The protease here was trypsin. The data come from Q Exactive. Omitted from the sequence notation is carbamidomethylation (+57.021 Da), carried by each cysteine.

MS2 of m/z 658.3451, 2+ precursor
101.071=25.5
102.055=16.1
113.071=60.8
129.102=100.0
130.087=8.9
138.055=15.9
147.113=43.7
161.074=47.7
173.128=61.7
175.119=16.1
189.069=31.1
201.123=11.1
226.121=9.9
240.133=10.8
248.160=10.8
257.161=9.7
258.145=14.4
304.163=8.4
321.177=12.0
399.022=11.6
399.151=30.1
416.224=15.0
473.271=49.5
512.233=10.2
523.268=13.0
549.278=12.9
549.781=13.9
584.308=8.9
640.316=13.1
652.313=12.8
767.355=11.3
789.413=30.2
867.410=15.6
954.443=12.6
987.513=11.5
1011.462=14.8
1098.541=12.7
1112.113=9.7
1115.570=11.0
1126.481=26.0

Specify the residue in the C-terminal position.
K (lysine).

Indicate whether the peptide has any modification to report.
No reportable modification.

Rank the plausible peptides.
TVQEEKQPQTK (prob. 0.99)

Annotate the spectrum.
imm. Q: 101.071
imm. E: 102.055
y1-H2O: 129.102
y1-NH3: 130.087
y1: 147.113
a2: 173.128
b2: 201.123
y2: 248.160
y4: 473.271
y9-H2O(2+): 549.278
y9-H2O(2+) iso1: 549.781
y5-NH3: 584.308
y8: 987.513
y9-NH3: 1098.541
y9: 1115.570

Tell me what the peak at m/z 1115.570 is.
For m/z 1115.570, the assignment is y9: the last 9 residues (QEEKQPQTK), charge 1+.

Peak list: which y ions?
y1, y2, y4, y8 and y9.

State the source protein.
Protein piccolo (PCLO, F7HKA9, Macaca mulatta), residues 1262 to 1272; number of other genes with the same peptide: 1.